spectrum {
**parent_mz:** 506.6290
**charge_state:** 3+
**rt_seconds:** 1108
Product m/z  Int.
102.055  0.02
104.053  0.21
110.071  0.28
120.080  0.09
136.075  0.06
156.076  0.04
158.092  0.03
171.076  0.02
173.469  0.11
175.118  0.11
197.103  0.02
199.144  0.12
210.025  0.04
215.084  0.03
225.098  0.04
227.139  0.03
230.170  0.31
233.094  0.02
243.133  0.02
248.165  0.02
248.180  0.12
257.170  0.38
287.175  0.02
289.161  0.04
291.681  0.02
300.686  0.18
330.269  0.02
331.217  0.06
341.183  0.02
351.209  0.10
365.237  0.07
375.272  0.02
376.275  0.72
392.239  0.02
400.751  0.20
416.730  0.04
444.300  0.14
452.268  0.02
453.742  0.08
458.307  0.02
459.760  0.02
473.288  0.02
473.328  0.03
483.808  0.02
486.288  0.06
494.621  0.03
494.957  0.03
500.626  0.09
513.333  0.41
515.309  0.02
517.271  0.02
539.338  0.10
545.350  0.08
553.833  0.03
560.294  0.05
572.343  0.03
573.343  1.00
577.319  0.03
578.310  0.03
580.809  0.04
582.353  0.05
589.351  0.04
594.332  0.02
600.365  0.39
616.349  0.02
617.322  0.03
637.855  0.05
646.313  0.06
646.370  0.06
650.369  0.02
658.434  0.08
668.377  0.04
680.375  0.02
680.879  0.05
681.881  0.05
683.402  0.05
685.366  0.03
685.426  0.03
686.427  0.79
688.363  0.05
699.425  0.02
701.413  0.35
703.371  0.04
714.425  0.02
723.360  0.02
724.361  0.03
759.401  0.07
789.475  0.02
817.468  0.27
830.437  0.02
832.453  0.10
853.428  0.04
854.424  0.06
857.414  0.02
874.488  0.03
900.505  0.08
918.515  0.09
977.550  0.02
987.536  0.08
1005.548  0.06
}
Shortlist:
* (+229.16)-TLEIMTSHK(+229.16): 99%
Mods: a TMT 6/10/11-plex tag on the N-terminus and a TMT 6/10/11-plex tag on K9
Formula: C61[13C]8H118N14[15N]2O19S
Theoretical neutral mass: 1516.8689 Da
Precursor error: -2.5 ppm
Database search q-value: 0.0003
Neutral mass: 1516.865 Da
Marked peaks:
mz,ion
102.055,Imm-E
104.053,Imm-M
110.071,Imm-H
197.103,int. SH-28
215.084,int. MT-18
225.098,int. SH
230.170,intact tag
233.094,int. MT
243.133,int. LE
257.170,y2^2
291.681,y3-18^2
300.686,y3^2
331.217,b1
351.209,y4^2
376.275,y1
416.730,y5^2
444.300,b2
500.626,p-18^3
513.333,y2
545.350,a3
573.343,b3
582.353,y3-18
594.332,y8^2
600.365,y3
658.434,a4
683.402,y4-18
686.427,b4
701.413,y4
789.475,a5
817.468,b5
832.453,y5
900.505,b6-18
918.515,b6
977.550,a7
987.536,b7-18
1005.548,b7

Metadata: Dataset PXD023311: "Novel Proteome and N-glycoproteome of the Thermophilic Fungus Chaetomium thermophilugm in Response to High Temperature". The sample derives from Thermochaetoides thermophila. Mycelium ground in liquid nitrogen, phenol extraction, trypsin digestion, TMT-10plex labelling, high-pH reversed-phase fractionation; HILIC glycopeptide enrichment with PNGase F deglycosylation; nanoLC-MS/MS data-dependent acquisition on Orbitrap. Conditions of this sample: strain: CGMCC 3.17990; material: mycelium; medium: CCM medium; time: 3 days growth; temperature: 30, 50 and 55 °C mixed in one TMT set; fraction: 12. Enzymatic digestion was performed using trypsin. The spectra come from Q Exactive Plus, and fragmentation was by HCD.